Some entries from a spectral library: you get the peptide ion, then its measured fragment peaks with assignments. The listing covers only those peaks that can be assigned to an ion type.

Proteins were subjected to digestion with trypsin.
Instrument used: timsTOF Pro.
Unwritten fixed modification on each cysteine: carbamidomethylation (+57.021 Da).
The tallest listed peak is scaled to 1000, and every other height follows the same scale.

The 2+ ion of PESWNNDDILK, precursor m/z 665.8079
#1 m/z 1104.518 (I=1000) "y(9)"
#2 m/z 603.323 (I=398) "y(5)"
#3 m/z 717.368 (I=256) "y(6)"
#4 m/z 488.302 (I=196) "y(4)"
#5 m/z 831.419 (I=195) "y(7)"
#6 m/z 314.130 (I=184) "b(3)"
#7 m/z 472.211 (I=179) "a(4)"
#8 m/z 958.350 (I=166) "b(8)"
#9 m/z 1233.548 (I=157) "y(10)"
#10 m/z 656.798 (I=141) "parent-H2O^2"
#11 m/z 1017.491 (I=140) "y(8)"
#12 m/z 500.200 (I=129) "b(4)"
Confidence: high

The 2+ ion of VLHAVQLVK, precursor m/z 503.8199
#1 m/z 648.374 (I=1000) "b(6)"
#2 m/z 397.741 (I=535) "y(7)^2"
#3 m/z 520.315 (I=501) "b(5)"
#4 m/z 436.227 (I=464) "internal HAVQ"
#5 m/z 657.429 (I=414) "y(6)"
#6 m/z 359.264 (I=296) "y(3)"
#7 m/z 421.248 (I=230) "b(4)"
#8 m/z 492.324 (I=229) "a(5)"
#9 m/z 322.185 (I=213) "internal LHA"
#10 m/z 794.471 (I=194) "y(7)"
#11 m/z 743.438 (I=172) "b(7)-H2O"
#12 m/z 586.378 (I=169) "y(5)"
#13 m/z 393.253 (I=158) "a(4)"
#14 m/z 487.314 (I=147) "y(4)"
#15 m/z 454.287 (I=142) "y(8)^2"
#16 m/z 907.558 (I=140) "y(8)"
#17 m/z 631.347 (I=118) "b(6)-NH3"
#18 m/z 495.310 (I=116) "parent-NH3^2"
#19 m/z 350.216 (I=113) "b(3)"
#20 m/z 324.692 (I=111) "b(6)^2"
Confidence: high

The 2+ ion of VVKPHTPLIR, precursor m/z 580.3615
#1 m/z 833.489 (I=1000) "y(7)"
#2 m/z 599.379 (I=269) "y(5)"
#3 m/z 736.441 (I=170) "y(6)"
#4 m/z 408.241 (I=123) "y(7)-H2O^2"
#5 m/z 498.331 (I=94) "y(4)"
#6 m/z 961.584 (I=67) "y(8)"
#7 m/z 481.295 (I=59) "y(8)^2"
#8 m/z 472.780 (I=53) "y(8)-NH3^2"
#9 m/z 417.244 (I=39) "y(7)^2"
#10 m/z 571.852 (I=35) "parent-NH3^2"
#11 m/z 815.479 (I=33) "y(7)-H2O"
#12 m/z 235.114 (I=31) "internal PH"
#13 m/z 481.308 (I=30) "y(4)-NH3"
#14 m/z 816.465 (I=21) "y(7)-NH3"
#15 m/z 659.380 (I=16) "internal PHTPLI"
Confidence: high